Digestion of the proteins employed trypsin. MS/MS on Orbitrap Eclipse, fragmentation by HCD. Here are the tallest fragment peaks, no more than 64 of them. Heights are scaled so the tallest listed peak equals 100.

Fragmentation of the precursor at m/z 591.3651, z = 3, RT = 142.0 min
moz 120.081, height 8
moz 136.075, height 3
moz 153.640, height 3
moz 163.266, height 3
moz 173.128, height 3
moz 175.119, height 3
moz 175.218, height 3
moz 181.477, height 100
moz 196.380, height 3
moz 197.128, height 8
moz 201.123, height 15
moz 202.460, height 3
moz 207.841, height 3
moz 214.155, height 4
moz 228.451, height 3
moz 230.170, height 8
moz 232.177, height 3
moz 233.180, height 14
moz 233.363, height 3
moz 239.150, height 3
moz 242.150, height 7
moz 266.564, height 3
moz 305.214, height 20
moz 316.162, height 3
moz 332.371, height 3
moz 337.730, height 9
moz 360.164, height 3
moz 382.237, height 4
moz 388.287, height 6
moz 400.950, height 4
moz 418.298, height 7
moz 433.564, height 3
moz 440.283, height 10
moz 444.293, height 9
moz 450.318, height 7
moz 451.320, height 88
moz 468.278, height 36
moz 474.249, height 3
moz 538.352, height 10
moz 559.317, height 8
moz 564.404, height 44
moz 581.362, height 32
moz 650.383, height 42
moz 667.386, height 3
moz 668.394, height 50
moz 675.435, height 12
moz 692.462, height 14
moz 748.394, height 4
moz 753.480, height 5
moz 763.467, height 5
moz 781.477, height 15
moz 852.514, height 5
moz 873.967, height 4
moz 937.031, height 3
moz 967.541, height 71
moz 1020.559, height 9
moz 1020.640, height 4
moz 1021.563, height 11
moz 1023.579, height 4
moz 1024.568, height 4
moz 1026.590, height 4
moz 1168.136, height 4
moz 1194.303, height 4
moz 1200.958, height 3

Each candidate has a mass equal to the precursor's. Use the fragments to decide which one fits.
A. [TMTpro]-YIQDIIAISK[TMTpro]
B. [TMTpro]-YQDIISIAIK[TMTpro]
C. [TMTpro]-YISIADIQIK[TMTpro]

C, peptide [TMTpro]-YISIADIQIK[TMTpro].

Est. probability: 0.99
Identified fragments:
- imm. Y, 136.075
- int(IS-CO), 173.128
- int(IS), 201.123
- int(IQ-CO), 214.155
- int(IQ), 242.150
- tag ion, 305.214
- a1, 440.283
- y1, 451.320
- b1, 468.278
- y2, 564.404
- b2, 581.362
- b3-H2O, 650.383
- b3, 668.394
- y3-NH3, 675.435
- y3, 692.462
- a4, 753.480
- b4-H2O, 763.467
- b4, 781.477
- b5, 852.514
- b6, 967.541